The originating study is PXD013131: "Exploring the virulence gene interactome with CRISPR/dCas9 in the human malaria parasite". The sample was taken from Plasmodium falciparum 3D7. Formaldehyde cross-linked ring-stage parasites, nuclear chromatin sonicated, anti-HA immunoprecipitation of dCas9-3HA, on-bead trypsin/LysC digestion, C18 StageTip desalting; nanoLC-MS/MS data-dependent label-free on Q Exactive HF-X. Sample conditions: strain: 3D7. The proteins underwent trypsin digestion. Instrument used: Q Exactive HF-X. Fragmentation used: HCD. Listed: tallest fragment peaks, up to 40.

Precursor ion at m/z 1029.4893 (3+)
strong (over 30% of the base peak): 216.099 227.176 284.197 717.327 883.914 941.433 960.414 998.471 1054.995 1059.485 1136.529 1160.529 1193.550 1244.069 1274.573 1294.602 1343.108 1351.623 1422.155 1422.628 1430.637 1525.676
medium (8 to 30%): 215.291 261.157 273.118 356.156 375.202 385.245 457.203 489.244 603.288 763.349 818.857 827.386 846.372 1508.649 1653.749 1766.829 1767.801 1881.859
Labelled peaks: 216.10 [internal-TN]; 227.18 [b2]; 261.16 [y2]; 273.12 [internal-GTN]; 284.20 [b3]; 375.20 [y3]; 385.25 [b4]; 457.20 [internal-VNEN]; 489.24 [y4]; 603.29 [y5]; 717.33 [y6]; 763.35 [y13 2+]; 818.86 [y14-NH3 2+]; 827.39 [y14 2+]; 846.37 [y7]; 883.91 [y15 2+]; 941.43 [y16 2+]; 960.41 [y8]; 1055.00 [y18 2+]; 1059.49 [y9]; 1136.53 [y19 2+]; 1160.53 [y10]; 1193.55 [y20 2+]; 1244.07 [y21 2+]; 1274.57 [y11]; 1294.60 [y22 2+]; 1343.11 [y23-NH3 2+]; 1351.62 [y23 2+]; 1422.16 [y25-NH3 2+]; 1430.64 [y25 2+]; 1508.65 [y13-NH3]; 1525.68 [y13]; 1653.75 [y14]; 1766.83 [y15]; 1881.86 [y16]
Likeliest peptide: LIGTNTTNYNLDIQNHNTVNENNNNNK
Chance of being right: 99%
Modifications: none | Formula: C126H200N42O49 | Monoisotopic mass: 3085.4449 Da | Protein: H/ACA ribonucleoprotein complex subunit 4, putative (PF3D7_1417500, Q8ILS0) | Protein positions: 394-420 | Precursor neutral mass: 3085.446 Da